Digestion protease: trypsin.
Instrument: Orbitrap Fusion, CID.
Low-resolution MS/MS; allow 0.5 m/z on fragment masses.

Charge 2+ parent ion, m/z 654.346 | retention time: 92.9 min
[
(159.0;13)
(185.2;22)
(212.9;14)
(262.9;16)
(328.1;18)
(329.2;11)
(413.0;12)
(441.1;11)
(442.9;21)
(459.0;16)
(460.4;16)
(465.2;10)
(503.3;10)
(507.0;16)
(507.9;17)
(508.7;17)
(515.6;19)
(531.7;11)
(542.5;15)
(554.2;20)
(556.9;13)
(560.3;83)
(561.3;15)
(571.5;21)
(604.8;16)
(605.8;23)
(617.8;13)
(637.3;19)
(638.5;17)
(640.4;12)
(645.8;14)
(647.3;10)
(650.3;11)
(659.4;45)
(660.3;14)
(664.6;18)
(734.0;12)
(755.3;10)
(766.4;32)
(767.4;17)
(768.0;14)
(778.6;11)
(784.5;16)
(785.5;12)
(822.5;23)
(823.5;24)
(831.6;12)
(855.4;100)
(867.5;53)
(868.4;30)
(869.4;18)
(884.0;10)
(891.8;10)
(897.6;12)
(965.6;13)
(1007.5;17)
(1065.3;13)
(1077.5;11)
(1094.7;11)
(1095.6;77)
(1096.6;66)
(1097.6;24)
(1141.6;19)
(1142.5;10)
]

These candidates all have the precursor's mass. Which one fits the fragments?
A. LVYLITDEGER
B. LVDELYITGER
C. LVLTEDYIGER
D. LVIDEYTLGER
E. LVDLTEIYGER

Answer: E

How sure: secure
Peak assignments: a2 at 185.2; b3 at 328.1; b5 at 542.5; y5 at 637.3; y6 at 766.4; y6 isotope at 767.4; b7 at 784.5; y7 at 867.5; y7 isotope at 868.4; y9-H2O at 1077.5; y9 at 1095.6; y9 isotope at 1096.6